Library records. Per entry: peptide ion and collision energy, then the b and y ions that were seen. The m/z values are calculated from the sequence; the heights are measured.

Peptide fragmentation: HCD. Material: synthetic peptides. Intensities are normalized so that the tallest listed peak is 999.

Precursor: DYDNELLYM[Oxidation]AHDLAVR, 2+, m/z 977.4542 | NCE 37
#1 175.119 413 (y1)
#2 274.187 115 (y2)
#3 279.098 471 (b2)
#4 345.224 218 (y3)
#5 394.124 333 (b3)
#6 458.309 999 (y4)
#7 464.737 34 (y8++)
#8 508.167 149 (b4)
#9 546.269 57 (y9++)
#10 573.336 321 (y5)
#11 602.811 34 (y10++)
#12 637.210 586 (b5)
#13 710.394 368 (y6)
#14 750.294 92 (b6)
#15 781.432 539 (y7)
#16 863.378 23 (b7)
#17 928.467 138 (y8)
#18 1091.530 218 (y9)
#19 1204.614 126 (y10)
#20 1317.698 46 (y11)

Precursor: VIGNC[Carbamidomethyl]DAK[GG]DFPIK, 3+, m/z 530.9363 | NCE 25
#1 147.113 60 (y1)
#2 213.160 150 (b2)
#3 260.197 10 (y2)
#4 357.250 100 (y3)
#5 431.245 10 (y6++)
#6 466.764 20 (y7++)
#7 504.318 90 (y4)
#8 604.292 100 (y9++)
#9 619.345 70 (y5)
#10 659.282 10 (b6)
#11 661.314 70 (y10++)
#12 689.825 999 (y11++)
#13 746.367 340 (y12++)
#14 861.483 40 (y6)
#15 932.520 40 (y7)
#16 1047.547 50 (y8)
#17 1207.578 20 (y9)

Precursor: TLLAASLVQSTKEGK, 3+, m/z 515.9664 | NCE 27
#1 204.134 40 (y2)
#2 215.139 290 (b2)
#3 328.223 50 (b3)
#4 333.177 20 (y3)
#5 399.260 10 (b4)
#6 438.743 20 (y8++)
#7 495.285 30 (y9++)
#8 538.801 80 (y10++)
#9 562.320 10 (y5)
#10 574.320 210 (y11++)
#11 609.838 400 (y12++)
#12 649.352 60 (y6)
#13 666.380 999 (y13++)
#14 722.922 30 (y14++)
#15 777.410 80 (y7)
#16 876.479 80 (y8)
#17 989.563 20 (y9)
#18 1076.595 20 (y10)
#19 1147.632 10 (y11)

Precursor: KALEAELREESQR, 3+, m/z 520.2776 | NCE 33
#1 175.119 110 (y1)
#2 200.139 40 (b2)
#3 313.223 10 (b3)
#4 390.210 40 (y3)
#5 459.244 230 (y7++)
#6 519.252 20 (y4)
#7 523.765 20 (y8++)
#8 559.283 180 (y9++)
#9 585.312 10 (b10++)
#10 623.805 210 (y10++)
#11 642.346 40 (b6)
#12 648.295 30 (y5)
#13 680.347 659 (y11++)
#14 715.865 999 (y12++)

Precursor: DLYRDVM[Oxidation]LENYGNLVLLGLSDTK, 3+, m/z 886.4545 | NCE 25
#1 147.113 179 (y1)
#2 248.160 128 (y2)
#3 363.187 102 (y3)
#4 450.219 128 (y4)
#5 563.304 102 (y5)
#6 576.274 128 (b9++)
#7 620.325 640 (y6)
#8 714.827 307 (b11++)
#9 733.409 384 (y7)
#10 800.359 128 (b13++)
#11 846.493 563 (y8)
#12 856.901 999 (b14++)
#13 906.435 256 (b15++)
#14 909.413 154 (b7)
#15 945.562 384 (y9)
#16 962.977 128 (b16++)
#17 1022.498 230 (b8)
#18 1058.646 154 (y10)
#19 1133.591 77 (y20++)
#20 1151.540 282 (b9)
#21 1229.710 205 (y12)
#22 1265.583 179 (b10)
#23 1428.646 128 (b11)